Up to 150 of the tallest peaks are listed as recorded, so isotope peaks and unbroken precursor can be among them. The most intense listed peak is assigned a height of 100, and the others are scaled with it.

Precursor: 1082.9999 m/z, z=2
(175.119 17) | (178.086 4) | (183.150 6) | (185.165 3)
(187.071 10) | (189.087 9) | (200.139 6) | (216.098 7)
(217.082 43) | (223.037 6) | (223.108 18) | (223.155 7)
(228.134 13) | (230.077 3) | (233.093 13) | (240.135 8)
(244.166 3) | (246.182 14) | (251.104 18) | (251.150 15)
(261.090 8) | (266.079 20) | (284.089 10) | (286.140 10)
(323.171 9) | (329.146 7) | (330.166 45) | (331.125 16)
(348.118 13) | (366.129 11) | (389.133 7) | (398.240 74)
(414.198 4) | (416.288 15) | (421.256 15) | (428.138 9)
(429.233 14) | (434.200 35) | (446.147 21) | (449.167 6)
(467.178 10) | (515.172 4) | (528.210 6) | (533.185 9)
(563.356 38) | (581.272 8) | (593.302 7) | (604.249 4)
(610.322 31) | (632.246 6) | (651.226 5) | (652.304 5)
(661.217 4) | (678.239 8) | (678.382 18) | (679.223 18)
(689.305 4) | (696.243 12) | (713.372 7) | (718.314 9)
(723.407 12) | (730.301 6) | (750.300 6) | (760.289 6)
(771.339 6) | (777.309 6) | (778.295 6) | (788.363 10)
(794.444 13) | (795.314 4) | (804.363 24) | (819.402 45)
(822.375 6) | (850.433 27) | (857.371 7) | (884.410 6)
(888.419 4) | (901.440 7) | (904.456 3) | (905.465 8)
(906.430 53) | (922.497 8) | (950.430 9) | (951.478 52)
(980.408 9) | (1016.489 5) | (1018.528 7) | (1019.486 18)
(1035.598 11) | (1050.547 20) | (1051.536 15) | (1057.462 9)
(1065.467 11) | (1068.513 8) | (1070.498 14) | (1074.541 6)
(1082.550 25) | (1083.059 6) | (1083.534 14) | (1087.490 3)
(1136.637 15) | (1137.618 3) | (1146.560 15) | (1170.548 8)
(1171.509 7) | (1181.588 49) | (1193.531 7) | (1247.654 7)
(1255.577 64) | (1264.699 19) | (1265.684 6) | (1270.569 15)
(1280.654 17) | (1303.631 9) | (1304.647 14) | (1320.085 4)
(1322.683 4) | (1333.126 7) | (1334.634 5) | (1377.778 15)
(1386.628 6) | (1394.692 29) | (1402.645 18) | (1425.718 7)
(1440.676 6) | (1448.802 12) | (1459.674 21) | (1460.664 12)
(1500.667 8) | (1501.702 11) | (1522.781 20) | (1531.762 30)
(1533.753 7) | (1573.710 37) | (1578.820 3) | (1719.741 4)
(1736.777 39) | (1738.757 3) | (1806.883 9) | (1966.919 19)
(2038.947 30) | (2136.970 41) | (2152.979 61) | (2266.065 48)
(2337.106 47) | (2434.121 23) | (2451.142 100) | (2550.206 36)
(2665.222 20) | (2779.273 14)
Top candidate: SELVYNGFWYSPEGDFVR (0.99)
Modifications: none
Molecular formula: C102H137N23O30
Theoretical neutral mass: 2163.9902 Da
Intensity explained: 19%
Bonds covered: 12 of 17
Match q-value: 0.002
Protein: Argininosuccinate synthase (NEMVEDRAFT_v1g173898, A7SSL8)
Position in protein: 321-338
Matched peaks: 175.119 y1, 189.087 a2, 217.082 b2, 330.166 b3, 421.256 y3, 429.233 b4, 449.167 int. EGDF, 593.302 y5, 689.305 b6-NH3, 819.402 y7, 888.419 y8-H2O, 906.430 y8, 1255.577 y10, 1402.645 y11, 1459.674 y12, 1573.710 y13, 1719.741 y14-NH3, 1736.777 y14

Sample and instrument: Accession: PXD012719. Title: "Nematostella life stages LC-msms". Biological source: Nematostella vectensis. Enzyme used for proteolysis: trypsin. Acquired on Q Exactive. Fragments with a clear isotope pattern were recalculated as singly charged ions.